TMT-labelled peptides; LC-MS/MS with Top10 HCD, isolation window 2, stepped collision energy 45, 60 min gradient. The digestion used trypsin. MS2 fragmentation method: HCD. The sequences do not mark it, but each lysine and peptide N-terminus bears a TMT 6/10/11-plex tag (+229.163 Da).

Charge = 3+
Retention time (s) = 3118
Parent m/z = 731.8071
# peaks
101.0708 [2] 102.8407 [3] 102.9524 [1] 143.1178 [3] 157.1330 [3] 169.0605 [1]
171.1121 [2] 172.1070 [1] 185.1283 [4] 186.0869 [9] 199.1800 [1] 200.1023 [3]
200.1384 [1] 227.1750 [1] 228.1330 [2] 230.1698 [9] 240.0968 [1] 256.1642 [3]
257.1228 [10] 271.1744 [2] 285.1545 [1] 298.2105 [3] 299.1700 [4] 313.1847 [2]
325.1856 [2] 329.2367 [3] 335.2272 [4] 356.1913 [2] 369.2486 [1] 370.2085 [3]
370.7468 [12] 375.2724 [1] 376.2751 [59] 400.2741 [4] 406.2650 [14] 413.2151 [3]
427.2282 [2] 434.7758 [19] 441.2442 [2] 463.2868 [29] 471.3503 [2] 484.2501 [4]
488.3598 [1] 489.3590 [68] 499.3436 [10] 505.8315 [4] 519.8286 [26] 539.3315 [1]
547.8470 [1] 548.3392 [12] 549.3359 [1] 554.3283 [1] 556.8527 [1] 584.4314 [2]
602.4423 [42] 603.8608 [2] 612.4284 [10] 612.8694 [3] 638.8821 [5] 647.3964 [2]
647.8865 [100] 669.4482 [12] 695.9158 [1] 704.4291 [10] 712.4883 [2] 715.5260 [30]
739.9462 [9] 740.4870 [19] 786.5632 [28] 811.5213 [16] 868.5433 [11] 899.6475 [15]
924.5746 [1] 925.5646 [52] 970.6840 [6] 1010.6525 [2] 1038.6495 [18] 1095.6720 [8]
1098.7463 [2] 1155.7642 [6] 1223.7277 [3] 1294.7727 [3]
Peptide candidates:
#1 VAVLGAAGGIGQALALLLK | 0.90
Modifications: only the fixed ones
Error: -1.4 ppm
Intensity explained: 64%
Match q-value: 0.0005
Precursor neutral mass: 2192.399 Da
Fragment assignments:
y2+ 489.3590
y1+ 376.2751
b9+ 925.5646
y3+ 602.4423
y4+ 715.5260
y5+ 786.5632
b6+ 740.4870
b10+ 1038.6495
b7+ 811.5213
y6+ 899.6475
b5+ 669.4482
b8+ 868.5433
internal GQA 257.1228
b4+ 612.4284
b3+ 499.3436
internal GQ 186.0869
cleaved tag 230.1698
b11+ 1095.6720
y7+ 970.6840
y9+ 1155.7642
b2+ 400.2741
internal AL 185.1283
internal IGQ 299.1700
internal LAL 298.2105
b13+ 1294.7727
internal IGQA 370.2085
internal AV-CO 143.1178
internal AL-CO 157.1330
internal ALA 256.1642
b1+ 329.2367
b12+ 1223.7277
internal QA 200.1023
internal AV 171.1121
Imm-Q 101.0708
a10+ 1010.6525
internal GIGQ 356.1913
y8+ 1098.7463
internal QAL 313.1847
a3+ 471.3503
y3-H2O+ 584.4314
a6+ 712.4883
internal GGI 228.1330
internal ALAL 369.2486
internal GGIG 285.1545
internal LL 227.1750
internal QA-CO 172.1070
internal LL-CO 199.1800
y18-NH3++ 924.5746